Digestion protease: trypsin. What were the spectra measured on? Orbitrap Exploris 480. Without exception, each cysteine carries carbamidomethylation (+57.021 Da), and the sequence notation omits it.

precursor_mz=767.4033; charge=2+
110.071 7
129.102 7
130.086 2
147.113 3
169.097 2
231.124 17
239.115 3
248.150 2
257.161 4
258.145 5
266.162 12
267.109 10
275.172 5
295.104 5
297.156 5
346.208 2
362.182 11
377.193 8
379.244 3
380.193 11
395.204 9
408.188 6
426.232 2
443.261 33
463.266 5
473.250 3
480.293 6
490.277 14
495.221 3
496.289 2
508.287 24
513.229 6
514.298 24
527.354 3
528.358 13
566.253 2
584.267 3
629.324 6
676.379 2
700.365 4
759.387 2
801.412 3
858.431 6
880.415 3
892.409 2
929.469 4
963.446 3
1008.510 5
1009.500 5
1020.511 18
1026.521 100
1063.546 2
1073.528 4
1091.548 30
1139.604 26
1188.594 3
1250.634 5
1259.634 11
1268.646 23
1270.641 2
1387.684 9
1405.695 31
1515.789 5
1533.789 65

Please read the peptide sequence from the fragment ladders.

Precursor at m/z 767.4033 and 2+, hence neutral mass 1532.792 Da.

For the y series, read from the C-terminus and start from water plus a proton (19.018):
y1 147.113: +128.095 = K
y2 275.172: +128.059 = Q
y3 346.208: +71.036 = A
y4 443.261: +97.053 = P
y5 514.298: +71.037 = A
y6 629.324: +115.026 = D
y7 700.365: +71.041 = A
y8 801.412: +101.047 = T
y9 858.431: +57.019 = G
y10 929.469: +71.038 = A
y11 1026.521: +97.052 = P
y12 1139.604: +113.083 = L/I
y13 1268.646: +129.042 = E
y14 1405.695: +137.049 = H
What remains between the final y ion and the whole peptide (MH+)? 128.10 = K

b ladder (N-terminus first), start = proton (1.007):
b2 266.162: +265.155 = a gap that could be H + K
b3 395.204: +129.042 = E
b4 508.287: +113.083 = L/I
b6 676.379: +168.092 = a gap that could be A + P
b? 1020.511: +344.132 = residues not identified by this step
b? 1091.548: +71.037 = A
b? 1188.594: +97.046 = P
b? 1259.634: +71.040 = A
b? 1387.684: +128.050 = Q
End of the b ladder to MH+ - H2O: 128.10 = K

Peptide match KHELPAGTADAPAQK; calc. mass 1532.795 Da. The steps do not tell L from I, so the letters chosen there are not shown by the ladders.

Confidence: 99%
Fragment assignments:
  110.071 immonium H
  129.102 y1-H2O+
  130.086 y1-NH3+
  147.113 y1+
  169.097 internal PA
  239.115 internal HE-CO
  248.150 b2-H2O+
  257.161 y2-H2O+
  258.145 y2-NH3+
  266.162 b2+
  267.109 internal HE
  275.172 y2+
  297.156 internal PAQ
  346.208 y3+
  362.182 internal HEL-H2O
  377.193 b3-H2O+
  380.193 internal HEL
  395.204 b3+
  426.232 y4-NH3+
  443.261 y4+
  480.293 a4+
  490.277 b4-H2O+
  508.287 b4+
  513.229 internal PAGTAD
  514.298 y5+
  629.324 y6+
  676.379 b6+
  700.365 y7+
  801.412 y8+
  858.431 y9+
  929.469 y10+
  1008.510 y11-H2O+
  1009.500 y11-NH3+
  1020.511 b10+
  1026.521 y11+
  1063.546 a11+
  1073.528 b11-H2O+
  1091.548 b11+
  1139.604 y12+
  1188.594 b12+
  1250.634 y13-H2O+
  1259.634 b13+
  1268.646 y13+
  1387.684 b14+
  1405.695 y14+